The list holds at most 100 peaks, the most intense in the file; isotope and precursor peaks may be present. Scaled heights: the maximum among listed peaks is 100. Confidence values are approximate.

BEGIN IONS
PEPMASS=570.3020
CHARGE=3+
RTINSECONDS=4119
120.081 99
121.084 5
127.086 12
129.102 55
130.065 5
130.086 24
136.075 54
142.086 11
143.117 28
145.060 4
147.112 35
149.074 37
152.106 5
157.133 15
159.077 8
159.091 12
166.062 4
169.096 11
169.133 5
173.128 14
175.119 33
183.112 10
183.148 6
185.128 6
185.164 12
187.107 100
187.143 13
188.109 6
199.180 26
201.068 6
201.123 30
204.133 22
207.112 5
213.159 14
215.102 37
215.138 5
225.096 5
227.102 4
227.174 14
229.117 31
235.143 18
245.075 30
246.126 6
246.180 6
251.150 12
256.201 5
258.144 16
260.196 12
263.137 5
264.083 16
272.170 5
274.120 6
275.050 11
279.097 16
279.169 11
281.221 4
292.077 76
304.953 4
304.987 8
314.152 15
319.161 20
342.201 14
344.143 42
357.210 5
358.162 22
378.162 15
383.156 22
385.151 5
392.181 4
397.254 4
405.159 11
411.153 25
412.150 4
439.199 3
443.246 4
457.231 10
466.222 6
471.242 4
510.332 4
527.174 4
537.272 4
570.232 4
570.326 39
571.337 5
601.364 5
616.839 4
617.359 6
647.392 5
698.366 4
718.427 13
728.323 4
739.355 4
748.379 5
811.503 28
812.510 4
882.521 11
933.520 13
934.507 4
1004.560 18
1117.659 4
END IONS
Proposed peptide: DVVYDIASQAHLHLK
Confidence in the match: 99%
Modified residues: none | Chemical formula: C77H121N21O23 | Bonds covered: 12 of 14 | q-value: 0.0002 | Neutral mass: 1707.884 Da
What each peak is: 147.112 -> y1 +K, 260.196 -> y2 +L, 397.254 -> y3 +H, 510.332 -> y4 +L, 647.392 -> y5 +H, 718.427 -> y6 +A, 933.520 -> y8 +SQ, 1004.560 -> y9 +A, 1117.659 -> y10 +I, 616.839 -> y11++ +D, 698.366 -> y12++ +Y, 215.102 -> b2 +DV, 129.102 -> y1-H2O, 130.086 -> y1-NH3, 187.107 -> a2, 378.162 -> int VYD, 392.181 -> int YDI, 136.075 -> imm. Y, 188.109 -> a2 isotope

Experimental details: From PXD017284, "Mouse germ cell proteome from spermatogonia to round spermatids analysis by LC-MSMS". Sampled organism(s): Mus musculus. Protein digestion was performed with trypsin. Instrument = Q Exactive HF; fragmentation = HCD.